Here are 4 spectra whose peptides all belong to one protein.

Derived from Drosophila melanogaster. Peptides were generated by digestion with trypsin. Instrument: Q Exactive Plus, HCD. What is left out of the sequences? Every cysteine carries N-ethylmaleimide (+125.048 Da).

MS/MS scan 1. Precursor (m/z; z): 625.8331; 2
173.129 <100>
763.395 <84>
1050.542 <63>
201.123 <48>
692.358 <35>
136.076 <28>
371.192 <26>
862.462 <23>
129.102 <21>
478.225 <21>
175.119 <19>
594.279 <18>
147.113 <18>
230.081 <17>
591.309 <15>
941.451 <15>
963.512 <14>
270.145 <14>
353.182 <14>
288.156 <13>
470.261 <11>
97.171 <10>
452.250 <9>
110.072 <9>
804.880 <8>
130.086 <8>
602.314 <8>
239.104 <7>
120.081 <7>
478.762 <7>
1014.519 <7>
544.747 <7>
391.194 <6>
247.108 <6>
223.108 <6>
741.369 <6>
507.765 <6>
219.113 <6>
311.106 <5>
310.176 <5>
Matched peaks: 175.119 -> y1 | 391.194 -> y3 | 478.225 -> y4 | 591.309 -> y5 | 692.358 -> y6 | 763.395 -> y7 | 862.462 -> y8 | 963.512 -> y9 | 1050.542 -> y10 | 201.123 -> b2 | 288.156 -> b3 | 270.145 -> b3-H2O | 371.192 -> b4-H2O | 470.261 -> b5-H2O | 173.129 -> a2
Proposed peptides:
#1 SISTVATLSTDR (prob. 0.99)

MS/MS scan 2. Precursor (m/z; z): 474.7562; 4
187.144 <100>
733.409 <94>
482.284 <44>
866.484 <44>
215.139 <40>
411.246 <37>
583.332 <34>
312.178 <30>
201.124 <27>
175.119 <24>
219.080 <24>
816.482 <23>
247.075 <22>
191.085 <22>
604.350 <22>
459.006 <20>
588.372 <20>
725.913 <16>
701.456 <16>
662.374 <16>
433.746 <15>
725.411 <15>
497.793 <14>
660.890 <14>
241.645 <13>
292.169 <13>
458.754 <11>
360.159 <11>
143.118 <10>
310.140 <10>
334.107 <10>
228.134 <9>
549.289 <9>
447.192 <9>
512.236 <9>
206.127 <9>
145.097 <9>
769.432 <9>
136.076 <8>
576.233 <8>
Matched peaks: 175.119 -> y1 | 312.178 -> y2 | 411.246 -> y3 | 206.127 -> y3++ | 482.284 -> y4 | 241.645 -> y4++ | 583.332 -> y5 | 292.169 -> y5++ | 769.432 -> y7 | 866.484 -> y8 | 433.746 -> y8++ | 497.793 -> y9++ | 604.350 -> y11++ | 660.890 -> y12++ | 725.411 -> y13++ | 219.080 -> b2 | 334.107 -> b3 | 447.192 -> b4 | 576.233 -> b5 | 512.236 -> b5-CH4SO | 191.085 -> a2 | 458.754 -> precursor-CH4SO++++ | 201.124 -> internal-VT | 228.134 -> internal-IN | 459.006 -> precursor-CH4SO++++ M+1 | 725.913 -> y13++ M+1
Proposed peptides:
#1 M(ox)ADIEINVKPSVTAVHR (prob. 0.99)

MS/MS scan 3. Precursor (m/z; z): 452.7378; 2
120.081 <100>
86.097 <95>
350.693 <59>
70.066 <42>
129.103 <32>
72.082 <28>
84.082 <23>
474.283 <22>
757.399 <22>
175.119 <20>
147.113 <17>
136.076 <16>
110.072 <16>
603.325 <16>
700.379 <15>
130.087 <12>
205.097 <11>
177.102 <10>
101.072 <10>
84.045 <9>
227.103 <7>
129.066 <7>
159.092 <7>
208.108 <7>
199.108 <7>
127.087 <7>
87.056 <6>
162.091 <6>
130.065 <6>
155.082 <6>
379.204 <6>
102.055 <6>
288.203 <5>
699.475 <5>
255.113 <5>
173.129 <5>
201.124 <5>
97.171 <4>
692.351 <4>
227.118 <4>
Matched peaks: 175.119 -> y1 | 288.203 -> y2 | 474.283 -> y3 | 603.325 -> y4 | 700.379 -> y5 | 350.693 -> y5++ | 757.399 -> y6 | 379.204 -> y6++ | 205.097 -> b2 | 177.102 -> a2 | 127.087 -> internal-GP-CO | 155.082 -> internal-GP | 199.108 -> internal-PE-CO | 227.103 -> internal-PE | 70.066 -> P immonium | 84.045 -> E-H2O immonium | 86.097 -> L/I immonium | 102.055 -> E immonium | 120.081 -> F immonium | 159.092 -> W immonium
Proposed peptides:
#1 FGPEWLR (prob. 0.99)

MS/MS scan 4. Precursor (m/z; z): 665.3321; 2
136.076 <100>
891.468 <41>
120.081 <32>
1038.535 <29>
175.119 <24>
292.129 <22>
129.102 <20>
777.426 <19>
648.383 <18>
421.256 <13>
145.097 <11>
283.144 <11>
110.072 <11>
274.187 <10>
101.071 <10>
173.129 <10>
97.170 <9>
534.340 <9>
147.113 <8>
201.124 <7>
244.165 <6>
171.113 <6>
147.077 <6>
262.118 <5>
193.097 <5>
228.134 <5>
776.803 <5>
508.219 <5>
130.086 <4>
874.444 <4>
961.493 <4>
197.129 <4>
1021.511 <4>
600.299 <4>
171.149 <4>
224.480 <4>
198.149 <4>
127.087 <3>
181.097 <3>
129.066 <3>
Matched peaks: 175.119 -> y1 | 274.187 -> y2 | 421.256 -> y3 | 534.340 -> y4 | 648.383 -> y5 | 777.426 -> y6 | 891.468 -> y7 | 1038.535 -> y8 | 129.066 -> b2 | 292.129 -> b3 | 874.444 -> y7-NH3 | 1021.511 -> y8-NH3 | 101.071 -> a2 | 228.134 -> internal-NL | 262.118 -> internal-FN | 120.081 -> F immonium | 136.076 -> Y immonium
Proposed peptides:
#1 AGYFNENLFVR (prob. 0.99)

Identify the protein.
GIGYF family protein Gyf (Gyf, Q7KQM6).